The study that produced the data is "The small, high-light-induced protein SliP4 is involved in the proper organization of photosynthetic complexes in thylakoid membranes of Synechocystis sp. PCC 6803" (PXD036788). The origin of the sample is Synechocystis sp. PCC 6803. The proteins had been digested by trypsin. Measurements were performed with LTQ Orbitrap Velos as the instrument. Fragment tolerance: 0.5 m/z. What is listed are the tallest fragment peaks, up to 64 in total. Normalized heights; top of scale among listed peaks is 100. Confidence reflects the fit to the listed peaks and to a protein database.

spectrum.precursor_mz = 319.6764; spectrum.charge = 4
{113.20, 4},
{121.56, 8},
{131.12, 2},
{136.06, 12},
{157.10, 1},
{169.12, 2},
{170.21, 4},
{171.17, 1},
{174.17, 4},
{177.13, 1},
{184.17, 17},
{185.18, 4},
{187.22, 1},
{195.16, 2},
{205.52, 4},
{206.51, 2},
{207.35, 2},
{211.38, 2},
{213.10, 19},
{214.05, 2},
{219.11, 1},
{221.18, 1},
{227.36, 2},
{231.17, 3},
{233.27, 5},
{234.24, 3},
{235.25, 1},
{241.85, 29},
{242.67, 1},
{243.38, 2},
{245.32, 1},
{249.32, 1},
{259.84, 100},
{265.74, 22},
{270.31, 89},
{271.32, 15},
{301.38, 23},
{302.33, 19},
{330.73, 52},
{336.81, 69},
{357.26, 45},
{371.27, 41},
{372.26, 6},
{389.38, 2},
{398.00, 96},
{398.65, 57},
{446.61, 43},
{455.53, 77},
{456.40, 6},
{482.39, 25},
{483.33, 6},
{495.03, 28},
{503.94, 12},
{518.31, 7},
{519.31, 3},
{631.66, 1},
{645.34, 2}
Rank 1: RLPDYLFHSK
Certainty: very strong, 99%
Mods: none
Share of listed intensity explained: 58%
Cleavages seen: 6 of 9
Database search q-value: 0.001
From protein: NAD(P)H-quinone oxidoreductase subunit O (ndhO, P74771)
Neutral mass: 1274.676 Da
Stretches of unproven order: R1-L2, H8-K10
Labelled peaks:
immonium Y	136.06
b3++	184.17
b4++	241.85
y4++ or y6-H2O+++	259.84
y6+++	265.74
b2	270.31
y3	371.27
y3 iso1	372.26
y6++	398.00
y7++	455.53
b4	482.39
b4 iso1	483.33
y8-H2O++	495.03
y8++	503.94
y4	518.31
y4 iso1	519.31
b5	645.34